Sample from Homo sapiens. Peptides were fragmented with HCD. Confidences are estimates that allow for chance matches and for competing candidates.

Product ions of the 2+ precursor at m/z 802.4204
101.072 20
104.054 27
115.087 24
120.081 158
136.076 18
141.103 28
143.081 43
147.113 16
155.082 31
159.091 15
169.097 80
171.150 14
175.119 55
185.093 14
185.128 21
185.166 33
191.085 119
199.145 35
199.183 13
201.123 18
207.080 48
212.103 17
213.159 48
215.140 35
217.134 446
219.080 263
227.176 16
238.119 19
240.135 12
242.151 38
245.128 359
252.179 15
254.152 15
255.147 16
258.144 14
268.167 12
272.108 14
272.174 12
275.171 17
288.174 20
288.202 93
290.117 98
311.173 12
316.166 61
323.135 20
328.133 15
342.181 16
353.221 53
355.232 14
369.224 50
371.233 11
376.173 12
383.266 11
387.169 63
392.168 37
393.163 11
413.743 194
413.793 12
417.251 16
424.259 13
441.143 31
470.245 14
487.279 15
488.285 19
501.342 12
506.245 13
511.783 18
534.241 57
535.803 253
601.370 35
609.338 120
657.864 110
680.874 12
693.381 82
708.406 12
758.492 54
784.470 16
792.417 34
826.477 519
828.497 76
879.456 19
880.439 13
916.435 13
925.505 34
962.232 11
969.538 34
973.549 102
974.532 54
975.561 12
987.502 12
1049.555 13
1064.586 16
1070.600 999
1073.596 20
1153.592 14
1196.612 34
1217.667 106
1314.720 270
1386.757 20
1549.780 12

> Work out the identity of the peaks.
101.072 = immonium Q; 104.054 = immonium M; 120.081 = immonium F; 141.103 = internal AP-CO; 169.097 = internal AP; 175.119 = y1; 185.128 = internal LA; 191.085 = a2; 217.134 = internal PF-CO; 219.080 = b2; 242.151 = internal QL; 245.128 = internal PF; 272.108 = b3-H2O; 288.202 = y2; 290.117 = b3; 316.166 = internal APF; 342.181 = internal PFP; 387.169 = b4; 413.743 = y7++; 487.279 = y8++; 488.285 = y4; 506.245 = a5; 534.241 = b5; 535.803 = y9++; 601.370 = y5; 609.338 = y10++; 657.864 = y11++; 693.381 = y12++; 826.477 = y7; 973.549 = y8; 1070.600 = y9; 1217.667 = y10; 1314.720 = y11

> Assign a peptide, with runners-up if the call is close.
SMAPFPFPQLAELR, probability 99%

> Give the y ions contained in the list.
y1, y2, y4, y5, y7, y8, y9, y10, y11 and y12.

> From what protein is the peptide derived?
TBC1 domain family member 30 (TBC1D30, Q9Y2I9), residues 513 to 526.

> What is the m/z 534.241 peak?
The peak at m/z 534.241 is assigned to b5, which represents the first 5 residues (SMAPF), charge 1+.

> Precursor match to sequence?
Expected m/z 802.4187; deviation +2.1 ppm.